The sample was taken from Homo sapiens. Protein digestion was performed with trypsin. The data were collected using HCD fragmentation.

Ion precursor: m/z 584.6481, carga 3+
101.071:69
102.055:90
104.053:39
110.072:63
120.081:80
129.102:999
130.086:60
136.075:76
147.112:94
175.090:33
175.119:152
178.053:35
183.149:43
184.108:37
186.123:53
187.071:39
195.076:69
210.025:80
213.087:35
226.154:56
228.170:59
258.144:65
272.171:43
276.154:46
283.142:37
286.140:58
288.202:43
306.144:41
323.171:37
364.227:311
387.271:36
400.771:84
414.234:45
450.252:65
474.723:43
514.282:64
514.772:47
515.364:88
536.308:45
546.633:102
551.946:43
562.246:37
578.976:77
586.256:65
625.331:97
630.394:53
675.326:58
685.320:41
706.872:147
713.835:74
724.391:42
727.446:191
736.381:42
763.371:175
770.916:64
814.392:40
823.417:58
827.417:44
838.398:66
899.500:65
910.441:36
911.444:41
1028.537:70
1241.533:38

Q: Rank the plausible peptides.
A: NPKGEVVEGDPDKVLR
How sure: 0.99

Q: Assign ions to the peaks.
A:
364.227 y6 2+
727.446 y6
175.119 y1
706.872 y13 2+
546.633 y15 3+
625.331 b6
102.055 imm. E
515.364 y4
578.976 p-NH3 3+
1028.537 y9
195.076 b2-NH3
899.500 y8
450.252 y8 2+
514.282 y14 3+
770.916 y14 2+
286.140 int GEV
630.394 y5
514.772 y9 2+
414.234 int KGEV
288.202 y2
184.108 a2
323.171 b3-NH3
387.271 y3